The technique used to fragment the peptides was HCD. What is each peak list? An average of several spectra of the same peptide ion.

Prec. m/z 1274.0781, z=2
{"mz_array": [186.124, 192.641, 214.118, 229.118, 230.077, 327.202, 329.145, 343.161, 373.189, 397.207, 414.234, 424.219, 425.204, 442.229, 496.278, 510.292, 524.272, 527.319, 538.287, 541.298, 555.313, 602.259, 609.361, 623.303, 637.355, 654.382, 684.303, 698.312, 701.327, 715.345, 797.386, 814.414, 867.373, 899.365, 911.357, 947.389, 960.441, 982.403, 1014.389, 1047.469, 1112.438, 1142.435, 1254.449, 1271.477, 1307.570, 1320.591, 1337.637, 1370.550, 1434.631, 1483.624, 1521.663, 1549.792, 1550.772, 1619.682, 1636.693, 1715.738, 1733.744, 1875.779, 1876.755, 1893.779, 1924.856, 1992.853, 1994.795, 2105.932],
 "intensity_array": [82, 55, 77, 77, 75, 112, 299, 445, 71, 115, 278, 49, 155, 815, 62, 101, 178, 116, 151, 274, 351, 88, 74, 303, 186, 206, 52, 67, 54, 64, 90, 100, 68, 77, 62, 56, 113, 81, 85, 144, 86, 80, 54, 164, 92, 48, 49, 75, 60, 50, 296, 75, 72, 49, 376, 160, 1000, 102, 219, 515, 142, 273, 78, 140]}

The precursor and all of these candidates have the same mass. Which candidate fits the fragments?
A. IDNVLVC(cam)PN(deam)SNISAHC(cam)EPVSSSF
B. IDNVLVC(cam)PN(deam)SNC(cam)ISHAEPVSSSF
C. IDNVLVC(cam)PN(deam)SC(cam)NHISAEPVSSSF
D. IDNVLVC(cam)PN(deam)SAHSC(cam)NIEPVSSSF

Answer: B (IDNVLVC(cam)PN(deam)SNC(cam)ISHAEPVSSSF).

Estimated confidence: near certain
Labelled peaks: 186.124 int NV-CO | 214.118 int NV | 229.118 b2 | 230.077 int DN | 327.202 int NVL | 329.145 int DNV | 343.161 b3 | 373.189 int LVC(cam) | 397.207 int AEPV | 414.234 a4 | 424.219 b4-H2O | 425.204 b4-NH3 | 442.229 b4 | 527.319 a5 | 538.287 b5-NH3 | 555.313 b5 | 623.303 y6 | 637.355 b6-NH3 | 654.382 b6 | 797.386 b7-NH3 | 814.414 b7 | 867.373 y16++ | 947.389 y17++ | 960.441 y9 | 1047.469 y10 | 1320.591 y12 | 1434.631 y13 | 1521.663 y14 | 1636.693 y15 | 1715.738 y16-H2O | 1733.744 y16 | 1876.755 y17-NH3 | 1893.779 y17 | 1924.856 b17 | 1992.853 y18 | 2105.932 y19